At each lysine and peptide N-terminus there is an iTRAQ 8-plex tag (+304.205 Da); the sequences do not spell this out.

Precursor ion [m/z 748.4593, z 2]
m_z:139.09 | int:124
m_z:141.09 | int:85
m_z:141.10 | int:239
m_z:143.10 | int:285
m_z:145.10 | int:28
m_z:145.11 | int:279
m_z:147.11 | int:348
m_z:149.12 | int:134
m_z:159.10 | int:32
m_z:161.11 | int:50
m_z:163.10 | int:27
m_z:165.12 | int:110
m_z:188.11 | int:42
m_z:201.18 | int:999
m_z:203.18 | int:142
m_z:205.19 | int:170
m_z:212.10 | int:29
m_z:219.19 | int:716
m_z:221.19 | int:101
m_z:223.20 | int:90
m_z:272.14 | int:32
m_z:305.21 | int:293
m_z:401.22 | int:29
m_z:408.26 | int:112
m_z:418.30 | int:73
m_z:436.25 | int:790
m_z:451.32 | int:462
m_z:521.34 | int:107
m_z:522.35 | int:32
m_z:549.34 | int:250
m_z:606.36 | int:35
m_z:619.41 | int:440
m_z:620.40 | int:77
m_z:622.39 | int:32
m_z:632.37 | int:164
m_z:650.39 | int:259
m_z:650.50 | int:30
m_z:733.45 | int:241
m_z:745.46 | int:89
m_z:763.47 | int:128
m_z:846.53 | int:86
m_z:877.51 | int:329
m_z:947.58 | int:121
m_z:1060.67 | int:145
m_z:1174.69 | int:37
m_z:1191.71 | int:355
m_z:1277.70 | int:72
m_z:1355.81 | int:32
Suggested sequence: MLTINPAK
Conf.: 99%
Modified residues: only the fixed ones
Molecular formula: C53[13C]14H118N16[15N]2O17S
Calculated monoisotopic mass: 1494.9053 Da
Precursor mass error: -0.9 ppm
Matched intensity: 46%
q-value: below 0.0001
Measured neutral mass: 1494.904 Da
Interpreted peaks:
451.32	y(1)
522.35	y(2)
619.41	y(3)
733.45	y(4)
846.53	y(5)
947.58	y(6)
1060.67	y(7)
436.25	b(1)
549.34	b(2)
650.39	b(3)
763.47	b(4)
877.51	b(5)
632.37	b(3)-H2O
745.46	b(4)-H2O
408.26	a(1)
521.34	a(2)
622.39	a(3)
212.10	internal-NP
305.21	tag ion

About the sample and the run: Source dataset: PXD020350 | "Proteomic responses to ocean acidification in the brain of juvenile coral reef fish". Source organism: Acanthochromis polyacanthus. Proteins were digested with trypsin. Recorded on Q Exactive HF.